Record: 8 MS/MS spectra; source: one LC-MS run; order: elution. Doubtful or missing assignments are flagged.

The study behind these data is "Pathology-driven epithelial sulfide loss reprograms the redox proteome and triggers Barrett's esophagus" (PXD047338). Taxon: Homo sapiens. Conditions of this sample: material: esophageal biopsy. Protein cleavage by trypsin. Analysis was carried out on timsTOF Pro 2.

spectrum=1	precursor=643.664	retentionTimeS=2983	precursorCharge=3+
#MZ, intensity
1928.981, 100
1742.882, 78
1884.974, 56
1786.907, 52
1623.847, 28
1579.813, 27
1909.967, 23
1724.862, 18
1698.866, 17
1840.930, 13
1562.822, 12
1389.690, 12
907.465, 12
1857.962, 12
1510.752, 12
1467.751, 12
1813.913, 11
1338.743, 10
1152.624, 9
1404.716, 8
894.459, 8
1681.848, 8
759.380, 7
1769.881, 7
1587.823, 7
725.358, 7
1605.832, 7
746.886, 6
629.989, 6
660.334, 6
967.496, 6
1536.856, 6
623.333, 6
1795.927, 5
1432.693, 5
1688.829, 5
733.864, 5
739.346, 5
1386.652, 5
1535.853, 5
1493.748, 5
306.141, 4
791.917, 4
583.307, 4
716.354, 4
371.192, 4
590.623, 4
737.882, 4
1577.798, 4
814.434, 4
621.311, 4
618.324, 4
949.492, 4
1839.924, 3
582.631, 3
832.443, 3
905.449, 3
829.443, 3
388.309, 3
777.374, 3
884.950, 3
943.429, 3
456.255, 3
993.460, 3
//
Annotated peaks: 967.496 y8+, 1152.624 y10+ +GK, 1510.752 y13+ +QET, 1623.847 y14+ +L, 1786.907 y15+ +Y, 1857.962 y16+ +A, 306.141 b3+ +AAY, 777.374 b7+, 739.346 y6-H2O+, 949.492 y8-H2O+, 618.324 y11-H2O++, 1493.748 y13-NH3+, 746.886 y13-H2O++, 1605.832 y14-H2O+, 1769.881 y15-NH3+, 884.950 y15-H2O++, 1839.924 y16-H2O+, 1840.930 y16-NH3+, 759.380 b7-H2O+, 1928.981 parent+, 371.192 LQE internal
Candidate: AAYLQETGKPLDETLKK, carrying an aluminium ion in place of three protons (+23.958 Da) at an undetermined site
Posterior probability: 40%
Close rivals: none in contention

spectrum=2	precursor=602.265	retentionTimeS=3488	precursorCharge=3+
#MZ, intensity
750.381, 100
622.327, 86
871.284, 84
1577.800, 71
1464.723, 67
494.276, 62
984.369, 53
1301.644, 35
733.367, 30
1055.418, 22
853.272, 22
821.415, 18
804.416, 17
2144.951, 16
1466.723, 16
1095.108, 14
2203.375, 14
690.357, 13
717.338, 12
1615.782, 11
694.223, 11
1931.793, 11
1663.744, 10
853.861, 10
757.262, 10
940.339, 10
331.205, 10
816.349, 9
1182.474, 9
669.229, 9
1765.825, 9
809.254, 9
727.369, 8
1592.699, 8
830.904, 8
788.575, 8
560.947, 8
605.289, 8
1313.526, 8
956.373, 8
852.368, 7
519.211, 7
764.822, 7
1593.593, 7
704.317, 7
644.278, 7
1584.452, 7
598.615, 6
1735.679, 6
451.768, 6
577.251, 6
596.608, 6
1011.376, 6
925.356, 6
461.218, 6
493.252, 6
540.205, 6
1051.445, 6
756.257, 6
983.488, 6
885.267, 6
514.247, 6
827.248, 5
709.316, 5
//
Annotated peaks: 331.205 y3+ +GVR, 494.276 y4+ +Y, 622.327 y5+ +Q, 750.381 y6+ +Q, 821.415 y7+ +A, 669.229 b6+, 756.257 b7+ +S, 871.284 b8+ +D, 984.369 b9+ +L, 1055.418 b10+ +A, 605.289 y5-NH3+, 733.367 y6-NH3+, 853.272 b8-H2O+, 956.373 a9+
Candidate: VDATEESDLAQQYGVR with an aluminium ion in place of three protons (+23.958 Da); the site is not settled
Posterior probability: 90%
Close rivals: none in contention
Organism: Homo sapiens

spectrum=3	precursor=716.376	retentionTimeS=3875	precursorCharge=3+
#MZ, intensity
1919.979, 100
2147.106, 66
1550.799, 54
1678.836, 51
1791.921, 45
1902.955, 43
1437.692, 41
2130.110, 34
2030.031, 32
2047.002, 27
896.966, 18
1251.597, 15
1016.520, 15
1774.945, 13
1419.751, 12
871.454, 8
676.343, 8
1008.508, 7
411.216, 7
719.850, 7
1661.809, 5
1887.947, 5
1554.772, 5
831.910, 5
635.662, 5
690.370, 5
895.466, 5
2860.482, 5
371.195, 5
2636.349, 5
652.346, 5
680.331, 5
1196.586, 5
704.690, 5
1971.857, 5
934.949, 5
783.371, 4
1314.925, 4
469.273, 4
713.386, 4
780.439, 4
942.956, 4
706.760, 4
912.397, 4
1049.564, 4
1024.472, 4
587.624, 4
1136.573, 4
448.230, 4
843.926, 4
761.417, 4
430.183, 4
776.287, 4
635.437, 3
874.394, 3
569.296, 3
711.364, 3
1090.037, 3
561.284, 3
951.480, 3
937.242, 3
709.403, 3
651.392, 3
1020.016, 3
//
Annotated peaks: 871.454 y8+, 1008.508 y9+ +H, 1136.573 y10+ +Q, 1251.597 y11+ +D, 1437.692 y13+ +SV, 1678.836 y15+ +QI, 1791.921 y16+ +L, 1919.979 y17+ +Q, 469.273 b4+, 1661.809 y15-NH3+, 1902.955 y17-NH3+, 951.480 y17-H2O++, 2030.031 y18-H2O+, 2147.106 parent+
Candidate: VQQLQISVDQHGD(-18.01)NLKNTK
Posterior probability: 40%
Close rivals: VQQLQISVDQHGDNLKNT(-18.01)K [40%]

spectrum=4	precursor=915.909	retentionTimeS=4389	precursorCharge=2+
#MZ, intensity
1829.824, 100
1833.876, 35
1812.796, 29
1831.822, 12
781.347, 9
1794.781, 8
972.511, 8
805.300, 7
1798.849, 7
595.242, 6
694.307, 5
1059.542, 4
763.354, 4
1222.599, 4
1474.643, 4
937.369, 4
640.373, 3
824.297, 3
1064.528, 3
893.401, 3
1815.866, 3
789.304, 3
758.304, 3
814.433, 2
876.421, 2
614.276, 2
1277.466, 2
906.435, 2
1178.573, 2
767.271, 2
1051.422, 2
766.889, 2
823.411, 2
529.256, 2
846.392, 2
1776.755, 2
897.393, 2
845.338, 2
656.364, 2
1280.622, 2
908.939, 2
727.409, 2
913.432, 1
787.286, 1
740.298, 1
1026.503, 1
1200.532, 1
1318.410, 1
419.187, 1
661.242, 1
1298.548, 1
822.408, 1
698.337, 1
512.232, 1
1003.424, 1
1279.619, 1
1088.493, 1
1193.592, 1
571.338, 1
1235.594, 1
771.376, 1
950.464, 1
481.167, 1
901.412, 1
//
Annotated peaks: 419.187 y3+ +EDR, 694.307 y5+ +FQ, 781.347 y6+ +S, 1064.528 y9+ +GLL, 1193.592 y10+ +E, 1474.643 y12+ +E(+23.96)Q, 767.271 b7+, 824.297 b8+ +G, 937.369 b9+ +L, 876.421 y7-H2O+
Candidate: AGVEEQEGLLSFQEDR with an aluminium ion in place of three protons (+23.958 Da) (unlocalised)
Posterior probability: 40%
Close rivals: none in contention

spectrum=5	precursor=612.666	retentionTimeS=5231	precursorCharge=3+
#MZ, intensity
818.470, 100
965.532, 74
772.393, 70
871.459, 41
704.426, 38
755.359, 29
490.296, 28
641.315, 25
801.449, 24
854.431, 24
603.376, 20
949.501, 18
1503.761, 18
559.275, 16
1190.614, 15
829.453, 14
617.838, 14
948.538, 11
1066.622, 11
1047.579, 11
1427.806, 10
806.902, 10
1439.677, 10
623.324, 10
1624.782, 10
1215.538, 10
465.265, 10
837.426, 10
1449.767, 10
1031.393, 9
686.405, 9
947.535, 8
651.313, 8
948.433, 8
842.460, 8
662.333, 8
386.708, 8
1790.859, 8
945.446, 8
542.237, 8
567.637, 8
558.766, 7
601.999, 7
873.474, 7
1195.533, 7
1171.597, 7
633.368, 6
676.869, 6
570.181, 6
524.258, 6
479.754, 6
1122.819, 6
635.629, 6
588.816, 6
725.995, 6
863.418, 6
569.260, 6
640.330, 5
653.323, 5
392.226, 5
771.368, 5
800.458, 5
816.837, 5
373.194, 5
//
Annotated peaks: 490.296 y4+, 603.376 y5+ +I, 704.426 y6+ +T, 818.470 y7+ +N, 965.532 y8+ +F, 559.275 b5+, 772.393 b7+ +VN, 871.459 b8+ +V, 800.458 y7-H2O+, 801.449 y7-NH3+, 947.535 y8-H2O+, 1047.579 y9-NH3+, 640.330 b6-H2O+, 641.315 b6-NH3+, 755.359 b7-NH3+, 854.431 b8-NH3+
Candidate: R(+0.98)KGTDVNVFNTILTTR
Posterior probability: 35%
Close rivals: none in contention

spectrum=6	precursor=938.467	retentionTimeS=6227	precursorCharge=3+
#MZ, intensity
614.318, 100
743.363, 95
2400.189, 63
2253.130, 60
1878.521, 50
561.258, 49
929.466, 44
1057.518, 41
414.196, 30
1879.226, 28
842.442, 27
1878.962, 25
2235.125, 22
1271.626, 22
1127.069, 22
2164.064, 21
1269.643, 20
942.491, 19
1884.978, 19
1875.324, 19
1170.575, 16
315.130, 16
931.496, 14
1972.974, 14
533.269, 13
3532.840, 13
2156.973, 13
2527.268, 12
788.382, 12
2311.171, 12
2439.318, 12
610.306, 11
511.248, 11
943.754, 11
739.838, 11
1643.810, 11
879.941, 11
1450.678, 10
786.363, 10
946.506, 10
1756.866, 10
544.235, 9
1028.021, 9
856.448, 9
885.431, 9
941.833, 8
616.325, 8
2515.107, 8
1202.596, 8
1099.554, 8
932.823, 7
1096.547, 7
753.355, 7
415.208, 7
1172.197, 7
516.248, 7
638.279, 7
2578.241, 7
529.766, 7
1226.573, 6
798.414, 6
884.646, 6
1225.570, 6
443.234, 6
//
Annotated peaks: 614.318 y5+, 743.363 y6+ +E, 842.442 y7+ +V, 929.466 y8+ +S, 1057.518 y9+ +Q, 1271.626 y11+ +DV, 1643.810 y15+, 2253.130 y21+, 1127.069 y21++, 2400.189 y22+ +F, 315.130 b3+ +DQA, 414.196 b4+ +V, 561.258 b5+ +F, 786.363 b7+ +PQ, 1170.575 b11+, 1269.643 b12+ +V, 1756.866 b17+, 2235.125 y21-H2O+, 544.235 b5-NH3+, 533.269 a5+, 511.248 PQN(+0.98)GL internal
Candidate: DQAVFPQN(+0.98)GLVVSSVDVQSVEPVDQR
Posterior probability: 80%
Close rivals: none in contention

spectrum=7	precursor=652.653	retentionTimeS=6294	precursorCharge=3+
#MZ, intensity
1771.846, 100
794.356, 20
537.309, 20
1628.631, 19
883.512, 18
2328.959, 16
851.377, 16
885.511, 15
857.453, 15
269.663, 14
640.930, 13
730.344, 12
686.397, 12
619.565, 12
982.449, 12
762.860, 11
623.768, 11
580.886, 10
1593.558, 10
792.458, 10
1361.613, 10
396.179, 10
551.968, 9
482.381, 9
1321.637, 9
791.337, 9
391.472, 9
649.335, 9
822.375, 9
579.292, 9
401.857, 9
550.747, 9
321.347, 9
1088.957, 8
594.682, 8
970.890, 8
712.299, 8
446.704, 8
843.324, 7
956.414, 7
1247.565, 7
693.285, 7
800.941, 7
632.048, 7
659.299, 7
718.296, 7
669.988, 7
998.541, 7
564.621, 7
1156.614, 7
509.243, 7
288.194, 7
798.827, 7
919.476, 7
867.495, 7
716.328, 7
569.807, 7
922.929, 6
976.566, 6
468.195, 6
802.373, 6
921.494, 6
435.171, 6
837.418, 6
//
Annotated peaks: 730.344 y5+, 435.171 y6++ +D(+23.96), 1247.565 y10+, 1361.613 y11+ +N, 794.356 y13++ +PE, 1771.846 y15+ +AL
Candidate: LAALPENPPAIDWAYYK with an aluminium ion in place of three protons (+23.958 Da) (unlocalised)
Posterior probability: 40%
Close rivals: none in contention

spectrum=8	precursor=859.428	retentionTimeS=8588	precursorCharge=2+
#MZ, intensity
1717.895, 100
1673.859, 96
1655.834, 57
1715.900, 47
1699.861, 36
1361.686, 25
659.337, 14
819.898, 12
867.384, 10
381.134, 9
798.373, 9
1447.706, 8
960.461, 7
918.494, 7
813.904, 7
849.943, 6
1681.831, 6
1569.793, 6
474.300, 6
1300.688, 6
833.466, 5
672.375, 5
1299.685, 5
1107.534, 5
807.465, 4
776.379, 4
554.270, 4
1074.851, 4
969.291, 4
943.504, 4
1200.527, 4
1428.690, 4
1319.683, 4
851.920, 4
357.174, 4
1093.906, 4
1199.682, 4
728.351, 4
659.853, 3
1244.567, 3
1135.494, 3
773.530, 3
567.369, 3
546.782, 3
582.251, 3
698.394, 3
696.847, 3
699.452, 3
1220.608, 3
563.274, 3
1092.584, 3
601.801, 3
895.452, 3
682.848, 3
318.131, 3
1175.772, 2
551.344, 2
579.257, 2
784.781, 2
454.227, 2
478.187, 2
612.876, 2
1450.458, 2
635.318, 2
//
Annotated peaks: none
Candidate: none found